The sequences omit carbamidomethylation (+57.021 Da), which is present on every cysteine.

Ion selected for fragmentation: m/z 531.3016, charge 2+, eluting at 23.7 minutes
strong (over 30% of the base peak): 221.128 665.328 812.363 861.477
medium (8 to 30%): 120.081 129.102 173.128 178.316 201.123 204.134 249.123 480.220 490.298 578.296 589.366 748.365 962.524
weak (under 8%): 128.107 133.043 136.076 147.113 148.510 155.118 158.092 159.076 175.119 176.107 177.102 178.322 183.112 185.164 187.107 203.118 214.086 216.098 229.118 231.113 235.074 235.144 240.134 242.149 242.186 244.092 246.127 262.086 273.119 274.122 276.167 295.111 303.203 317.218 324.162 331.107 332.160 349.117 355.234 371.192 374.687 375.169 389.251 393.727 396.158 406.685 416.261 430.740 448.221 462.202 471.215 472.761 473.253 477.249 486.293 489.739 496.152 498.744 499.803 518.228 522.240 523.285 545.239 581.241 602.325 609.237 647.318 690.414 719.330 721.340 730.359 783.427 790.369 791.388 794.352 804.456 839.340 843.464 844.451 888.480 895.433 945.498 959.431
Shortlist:
1) VTGNTVTITR - 0.99
Molecular formula: C44H80N14O16 | Theoretical neutral mass: 1060.5877 Da | Mass error: +0.9 ppm | Matched intensity: 22% | Backbone bonds with an ion: 9 of 9 | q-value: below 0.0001 | Stretches of unproven order: none
Assignments:
- y1-NH3, 158.092
- a2, 173.128
- y1, 175.119
- b2-H2O, 183.112
- b2, 201.123
- b3-H2O, 240.134
- int TGN, 273.119
- y2, 276.167
- y3, 389.251
- y7-H2O²⁺, 393.727
- y9-H2O²⁺, 472.761
- y9-NH3²⁺, 473.253
- y4, 490.298
- y5, 589.366
- y6, 690.414
- y7, 804.456
- y8-H2O, 843.464
- y8-NH3, 844.451
- y8, 861.477
- y9-NH3, 945.498
- y9, 962.524
Further peaks fit a co-eluting peptide: TFM(+15.99)STCLKG (2+), giving y2 204.134, b2 249.123, y3 317.218, b3 396.158, y4 477.249, y5 578.296, y6 665.328, y7 812.363, y8 959.431

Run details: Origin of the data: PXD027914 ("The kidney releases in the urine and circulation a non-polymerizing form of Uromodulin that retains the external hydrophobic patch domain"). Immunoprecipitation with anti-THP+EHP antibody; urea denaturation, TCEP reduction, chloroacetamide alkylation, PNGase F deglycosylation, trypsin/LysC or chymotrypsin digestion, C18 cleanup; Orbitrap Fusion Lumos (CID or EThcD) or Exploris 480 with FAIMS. Experimental condition: organism: Homo sapiens; method: Orbitrap Fusion Lumos, trypsin digest, EThcD. The digesting enzyme was trypsin. Fragmented by HCD.